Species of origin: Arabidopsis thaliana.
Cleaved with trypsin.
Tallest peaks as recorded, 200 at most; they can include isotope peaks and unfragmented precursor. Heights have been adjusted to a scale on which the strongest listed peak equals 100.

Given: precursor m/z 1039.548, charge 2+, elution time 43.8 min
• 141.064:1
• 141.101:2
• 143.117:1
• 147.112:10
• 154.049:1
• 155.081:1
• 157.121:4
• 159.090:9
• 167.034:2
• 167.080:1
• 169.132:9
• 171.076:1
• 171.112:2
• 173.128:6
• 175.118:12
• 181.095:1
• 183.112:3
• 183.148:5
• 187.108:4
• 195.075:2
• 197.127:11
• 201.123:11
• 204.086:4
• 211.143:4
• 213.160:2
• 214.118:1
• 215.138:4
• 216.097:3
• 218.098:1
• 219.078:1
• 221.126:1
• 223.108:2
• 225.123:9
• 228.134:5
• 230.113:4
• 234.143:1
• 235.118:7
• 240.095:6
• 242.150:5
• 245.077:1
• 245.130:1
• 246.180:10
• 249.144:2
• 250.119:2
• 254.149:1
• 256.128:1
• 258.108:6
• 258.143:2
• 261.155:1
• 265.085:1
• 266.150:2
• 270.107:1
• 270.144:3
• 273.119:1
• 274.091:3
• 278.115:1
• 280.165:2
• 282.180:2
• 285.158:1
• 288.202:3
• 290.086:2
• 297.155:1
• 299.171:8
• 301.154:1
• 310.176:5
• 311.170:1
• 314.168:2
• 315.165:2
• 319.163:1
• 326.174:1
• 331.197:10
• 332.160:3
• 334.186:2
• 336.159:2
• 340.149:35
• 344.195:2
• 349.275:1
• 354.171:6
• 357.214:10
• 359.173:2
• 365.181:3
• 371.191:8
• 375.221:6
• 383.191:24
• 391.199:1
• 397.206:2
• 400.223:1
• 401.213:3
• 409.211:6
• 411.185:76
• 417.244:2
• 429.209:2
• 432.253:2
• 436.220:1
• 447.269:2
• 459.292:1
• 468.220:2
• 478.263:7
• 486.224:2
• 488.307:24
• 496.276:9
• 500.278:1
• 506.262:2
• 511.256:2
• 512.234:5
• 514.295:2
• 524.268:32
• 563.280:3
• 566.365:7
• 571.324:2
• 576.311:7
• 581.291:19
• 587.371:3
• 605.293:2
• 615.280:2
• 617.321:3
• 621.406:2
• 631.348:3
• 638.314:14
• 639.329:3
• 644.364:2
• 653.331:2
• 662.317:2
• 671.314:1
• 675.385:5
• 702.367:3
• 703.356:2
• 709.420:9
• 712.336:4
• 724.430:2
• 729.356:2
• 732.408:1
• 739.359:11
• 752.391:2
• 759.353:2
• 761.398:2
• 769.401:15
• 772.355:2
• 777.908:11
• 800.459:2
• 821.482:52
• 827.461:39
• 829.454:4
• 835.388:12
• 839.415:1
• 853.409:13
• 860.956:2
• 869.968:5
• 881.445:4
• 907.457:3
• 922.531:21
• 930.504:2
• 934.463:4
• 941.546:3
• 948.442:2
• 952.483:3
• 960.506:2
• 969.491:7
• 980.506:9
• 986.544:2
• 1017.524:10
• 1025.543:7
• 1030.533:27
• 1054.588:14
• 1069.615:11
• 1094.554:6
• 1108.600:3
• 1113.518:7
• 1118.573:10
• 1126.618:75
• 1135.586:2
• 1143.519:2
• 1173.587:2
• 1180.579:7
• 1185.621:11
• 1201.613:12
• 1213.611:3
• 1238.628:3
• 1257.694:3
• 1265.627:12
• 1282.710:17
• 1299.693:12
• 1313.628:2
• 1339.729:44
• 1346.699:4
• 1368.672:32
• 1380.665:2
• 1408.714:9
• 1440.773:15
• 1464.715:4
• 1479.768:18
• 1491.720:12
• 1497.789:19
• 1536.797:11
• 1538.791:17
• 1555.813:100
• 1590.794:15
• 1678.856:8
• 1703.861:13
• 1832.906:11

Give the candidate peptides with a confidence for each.
[-17.0265]-QLDALGGTGGVGFTPHVIEVK 0.99

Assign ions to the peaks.
143.117  LG-CO internal
147.112  y1+
171.112  LG internal
197.127  a2+
213.160  VI internal
214.118  GGV internal
216.097  GGT internal
225.123  b2+
228.134  LGG internal
235.118  PH internal
242.150  ALG internal
246.180  y2+
273.119  GGTG internal
299.171  ALGG internal
315.165  TGGV internal
334.186  PHV internal
340.149  b3+
357.214  y3-H2O+
375.221  y3+
383.191  a4+
411.185  b4+
447.269  PHVI internal
488.307  y4+
496.276  a5+
506.262  b5-H2O+
524.268  b5+
563.280  b6-H2O+
576.311  PHVIE internal
581.291  b6+
587.371  y5+
638.314  b7+
724.430  y6+
739.359  b8+
769.401  y16-NH3++
777.908  y16++
821.482  y7+
835.388  b10-H2O+
853.409  b10+
860.956  y18-H2O++
869.968  y18++
922.531  y8+
934.463  b11-H2O+
952.483  b11+
1030.533  p-H2O++
1069.615  y9+
1108.600  y10-H2O+
1126.618  y10+
1282.710  y12+
1339.729  y13+
1440.773  y14+
1479.768  y15-H2O+
1491.720  b16+
1497.789  y15+
1536.797  y16-H2O+
1590.794  b17+
1703.861  b18+
1832.906  b19+

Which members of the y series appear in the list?
y1, y2, y3, y4, y5, y6, y7, y8, y9, y10, y12, y13, y14, y15, y16 and y18.

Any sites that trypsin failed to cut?
There are none.